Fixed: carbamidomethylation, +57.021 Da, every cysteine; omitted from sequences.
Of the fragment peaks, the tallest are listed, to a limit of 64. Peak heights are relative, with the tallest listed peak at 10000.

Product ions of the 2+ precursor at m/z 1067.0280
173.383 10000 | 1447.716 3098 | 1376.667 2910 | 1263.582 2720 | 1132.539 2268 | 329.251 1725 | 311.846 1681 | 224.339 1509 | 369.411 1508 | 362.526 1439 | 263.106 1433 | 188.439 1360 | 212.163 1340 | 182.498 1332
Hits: {"ATMSPVVAIMANLMAGSTPDR": "tentative"}
Precursor neutral mass: 2132.041 Da
Annotation:
- y14, 1447.716
- y13, 1376.667
- y12, 1263.582
- y11, 1132.539

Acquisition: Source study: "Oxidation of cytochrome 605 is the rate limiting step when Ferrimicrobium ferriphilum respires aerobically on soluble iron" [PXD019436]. organism=Ferrimicrobium acidiphilum DSM 19497. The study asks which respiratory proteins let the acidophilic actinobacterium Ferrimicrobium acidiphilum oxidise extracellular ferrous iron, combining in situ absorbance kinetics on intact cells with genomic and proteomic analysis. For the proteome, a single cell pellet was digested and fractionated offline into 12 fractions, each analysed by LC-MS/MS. Sample details: strain: DSM 19497; material: cells. Enzymatic digestion was performed using trypsin. Fragmentation: HCD; instrument: Orbitrap Fusion.